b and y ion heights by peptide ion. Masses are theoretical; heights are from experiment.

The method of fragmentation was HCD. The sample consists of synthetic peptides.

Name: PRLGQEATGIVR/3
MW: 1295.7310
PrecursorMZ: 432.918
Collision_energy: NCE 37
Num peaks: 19
175.119 47 y1+
212.637 4 b4++
254.161 43 b2+
273.174 2 y5++
274.187 33 y2+
276.666 16 b5++
341.188 12 b6++
367.245 4 b3+
376.706 2 b7++
387.271 20 y3+
424.267 31 b4+
444.293 100 y4+
545.341 97 y5+
552.325 66 b5+
600.346 2 y11++
616.378 29 y6+
681.368 46 b6+
745.420 7 y7+
752.405 8 b7+

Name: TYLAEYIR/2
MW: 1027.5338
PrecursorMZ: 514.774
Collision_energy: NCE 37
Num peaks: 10
175.119 28 y1+
265.118 47 b2+
288.203 5 y2+
378.202 4 b3+
449.239 5 b4+
451.266 24 y3+
580.309 22 y4+
651.346 78 y5+
764.430 100 y6+
927.493 5 y7+

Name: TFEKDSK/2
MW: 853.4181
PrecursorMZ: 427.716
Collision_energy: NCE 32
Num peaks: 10
147.113 26 y1+
234.145 100 y2+
249.123 35 b2+
349.172 33 y3+
377.193 21 y6++
378.166 7 b3+
477.267 26 y4+
606.309 75 y5+
621.288 30 b5+
753.378 26 y6+

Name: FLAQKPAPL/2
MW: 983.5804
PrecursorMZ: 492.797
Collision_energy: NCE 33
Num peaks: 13
229.155 100 y2+
261.160 41 b2+
300.192 5 y3+
332.197 5 b3+
397.245 48 y4+
460.255 3 b4+
525.340 30 y5+
588.350 2 b5+
653.398 11 y6+
685.403 2 b6+
724.435 72 y7+
756.440 10 b7+
837.519 10 y8+

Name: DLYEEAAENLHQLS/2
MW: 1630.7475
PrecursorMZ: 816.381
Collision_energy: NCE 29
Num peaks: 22
106.050 9 y1+
110.071 6 imm. H
219.134 10 y2+
229.118 100 b2+
392.182 64 b3+
484.251 74 y4+
521.224 38 b4+
597.336 19 y5+
650.267 27 b5+
702.326 9 y12++
711.378 42 y6+
721.304 26 b6+
792.341 13 b7+
840.421 44 y7+
911.458 73 y8+
921.384 5 b8+
982.495 65 y9+
1111.538 49 y10+
1148.511 4 b10+
1240.580 35 y11+
1285.570 4 b11+
1403.644 9 y12+

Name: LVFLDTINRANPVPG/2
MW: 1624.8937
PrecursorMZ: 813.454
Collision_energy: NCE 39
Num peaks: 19
173.092 100 y2+
213.160 55 b2+
360.228 21 b3+
536.811 2 b9++
554.293 2 y6+
588.339 2 b5+
689.387 3 b6+
710.394 2 y7+
824.437 5 y8+
937.521 4 y9+
1038.569 11 y10+
1072.615 7 b9+
1143.652 7 b10+
1153.596 10 y11+
1257.695 41 b11+
1266.680 5 y12+
1354.748 4 b12+
1413.749 5 y13+
1453.816 4 b13+